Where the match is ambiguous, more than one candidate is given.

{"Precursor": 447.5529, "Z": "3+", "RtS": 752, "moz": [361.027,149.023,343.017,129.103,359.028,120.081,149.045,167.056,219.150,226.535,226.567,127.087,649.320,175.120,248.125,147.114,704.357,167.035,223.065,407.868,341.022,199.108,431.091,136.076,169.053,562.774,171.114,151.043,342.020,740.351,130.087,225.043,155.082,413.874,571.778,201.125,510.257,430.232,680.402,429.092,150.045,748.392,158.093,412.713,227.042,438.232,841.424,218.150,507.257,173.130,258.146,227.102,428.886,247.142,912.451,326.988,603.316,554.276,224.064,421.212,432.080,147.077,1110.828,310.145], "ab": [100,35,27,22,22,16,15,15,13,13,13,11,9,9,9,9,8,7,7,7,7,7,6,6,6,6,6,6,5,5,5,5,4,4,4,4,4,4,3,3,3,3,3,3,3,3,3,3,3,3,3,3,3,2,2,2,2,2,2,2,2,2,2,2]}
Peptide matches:
- TPETAHTEEGIR: 0.90
Chemical formula: C55H89N17O22
Mass error: +0.0 ppm
Matched intensity: 12%
Backbone bonds with an ion: 8 of 11
Precursor neutral mass: 1339.637 Da
Cleavage: one end was not made by the enzyme
Order taken from the database: E8-I11
Assignments:
* 175.120 = y1 +R
* 603.316 = y5
* 704.357 = y6 +T
* 841.424 = y7 +H
* 421.212 = y7 2+
* 912.451 = y8 +A
* 507.257 = y9 2+ +T
* 571.778 = y10 2+ +E
* 413.874 = y11 3+ +P
* 199.108 = b2 +TP
* 158.093 = y1-NH3
* 562.774 = y10-H2O 2+
* 310.145 = b3-H2O
* 171.114 = a2

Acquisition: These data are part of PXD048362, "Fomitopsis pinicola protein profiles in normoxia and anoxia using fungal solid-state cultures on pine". The sample was prepared from Fomitopsis pinicola. Proteolysis was carried out with trypsin. Instrument = Orbitrap Exploris 480.